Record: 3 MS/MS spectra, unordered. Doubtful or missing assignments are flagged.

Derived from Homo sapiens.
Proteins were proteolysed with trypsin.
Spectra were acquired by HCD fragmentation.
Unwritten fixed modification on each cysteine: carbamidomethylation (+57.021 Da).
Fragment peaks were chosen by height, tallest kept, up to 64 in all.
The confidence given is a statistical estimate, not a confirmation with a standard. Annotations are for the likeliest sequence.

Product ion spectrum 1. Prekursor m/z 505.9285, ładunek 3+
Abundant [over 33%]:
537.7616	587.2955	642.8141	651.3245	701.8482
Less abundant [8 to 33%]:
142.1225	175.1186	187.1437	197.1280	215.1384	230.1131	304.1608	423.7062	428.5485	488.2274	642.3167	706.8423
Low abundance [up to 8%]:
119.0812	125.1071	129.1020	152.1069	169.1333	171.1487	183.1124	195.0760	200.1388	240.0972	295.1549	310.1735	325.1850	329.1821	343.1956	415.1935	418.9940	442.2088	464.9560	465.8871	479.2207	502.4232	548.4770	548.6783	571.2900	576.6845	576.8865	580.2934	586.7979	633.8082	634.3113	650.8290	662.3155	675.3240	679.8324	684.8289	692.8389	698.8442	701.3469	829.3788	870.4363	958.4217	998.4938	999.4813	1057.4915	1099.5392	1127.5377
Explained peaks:
175.12	y1 +R
304.16	y2 +E
295.15	y4^2 +RQ[Deamidated]
423.71	y6^2 +QE
488.23	y7^2 +E
537.76	y8^2 +V
587.30	y9^2 +V
651.32	y10^2 +Q
701.85	y11^2 +T
215.14	b2 +LT
343.20	b3 +Q
415.19	y3-18
571.29	y4-18
829.38	y6-17
958.42	y7-17
479.22	y7-18^2
1057.49	y8-17
642.32	y10-18^2
642.81	y10-17^2
692.84	y11-18^2
197.13	b2-18
325.19	b3-18
187.14	a2
230.11	internal-TQ
329.18	internal-TQV
Matches: {"LTQVVEQERQ[Deamidated]ER": "80%", "LTQVVEQ[Deamidated]ERQER": "15%"}
The site of the modification is ambiguous.

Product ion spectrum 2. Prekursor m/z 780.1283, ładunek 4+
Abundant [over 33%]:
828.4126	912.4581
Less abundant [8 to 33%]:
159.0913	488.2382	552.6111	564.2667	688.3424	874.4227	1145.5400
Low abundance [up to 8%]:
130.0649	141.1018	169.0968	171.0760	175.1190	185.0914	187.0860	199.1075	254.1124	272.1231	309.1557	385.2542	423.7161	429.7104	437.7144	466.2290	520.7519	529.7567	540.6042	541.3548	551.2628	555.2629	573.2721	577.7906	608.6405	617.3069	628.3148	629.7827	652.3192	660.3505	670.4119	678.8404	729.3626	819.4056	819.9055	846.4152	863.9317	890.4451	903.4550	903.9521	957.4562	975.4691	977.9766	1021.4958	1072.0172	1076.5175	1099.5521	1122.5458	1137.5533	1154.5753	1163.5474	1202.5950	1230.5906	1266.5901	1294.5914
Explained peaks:
175.12	y1 +R
385.25	y3 +PL
541.35	y4 +R
1154.58	y9
577.79	y9^2
628.31	y10^2 +T
678.84	y11^2 +T
729.36	y12^2 +T
828.41	y14^2 +PT
552.61	y14^3
863.93	y15^2 +A
912.46	y16^2 +P
608.64	y16^3
977.98	y17^2 +M
652.32	y17^3
1021.50	y18^2 +S
1072.02	y19^2 +T
1122.55	y20^2 +T
617.31	b5
309.16	b5^2
688.34	b6 +A
874.42	b7 +W
437.71	b7^2
975.47	b8 +T
488.24	b8^2
1076.52	b9 +T
1163.55	b10 +S
1294.59	b11 +M
520.75	y8-17^2
1137.55	y9-17
819.41	y14-18^2
819.91	y14-17^2
903.46	y16-18^2
903.95	y16-17^2
957.46	b8-18
529.76	b9-18^2
1099.55	b10-64
1145.54	b10-18
573.27	b10-18^2
1230.59	b11-64
660.35	a6
1266.59	a11
141.10	internal-PA-28
169.10	internal-PA
199.11	internal-PT
159.09	imm W
Matches: {"RLAEM[Oxidation]AWTTSMPAPTTTTPEEEERPLR": "99%"}

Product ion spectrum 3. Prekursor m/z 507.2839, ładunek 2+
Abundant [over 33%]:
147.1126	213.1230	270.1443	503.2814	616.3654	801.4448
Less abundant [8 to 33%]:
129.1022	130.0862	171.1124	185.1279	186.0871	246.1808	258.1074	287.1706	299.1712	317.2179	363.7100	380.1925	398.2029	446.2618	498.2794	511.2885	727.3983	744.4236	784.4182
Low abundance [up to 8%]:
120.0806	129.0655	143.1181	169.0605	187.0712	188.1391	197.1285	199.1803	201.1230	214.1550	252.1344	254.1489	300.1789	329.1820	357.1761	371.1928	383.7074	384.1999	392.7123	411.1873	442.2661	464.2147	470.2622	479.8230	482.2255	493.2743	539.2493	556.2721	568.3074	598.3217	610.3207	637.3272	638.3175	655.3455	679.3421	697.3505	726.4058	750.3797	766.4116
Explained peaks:
147.11	y1 +K
246.18	y2 +V
317.22	y3 +A
446.26	y4 +E
503.28	y5 +G
616.37	y6 +L
744.42	y7 +Q
801.44	y8 +G
213.12	b2 +[Acetyl]-GL
270.14	b3 +G
398.20	b4 +Q
511.29	b5 +L
568.31	b6 +G
697.35	b7 +E
129.10	y1-18
130.09	y1-17
727.40	y7-17
363.71	y7-18^2
784.42	y8-17
392.71	y8-17^2
252.13	b3-18
380.19	b4-18
493.27	b5-18
679.34	b7-18
750.38	b8-18
185.13	a2
498.28	p-18^2
143.12	internal-LG-28
169.06	internal-GE-18
171.11	internal-LG
186.09	internal-GQ
187.07	internal-GE
258.11	internal-GEA
299.17	internal-LGQ
357.18	internal-GEAV
371.19	internal-LGEA
Matches: {"[Acetyl]-GLGQLGEAVK": "99%"}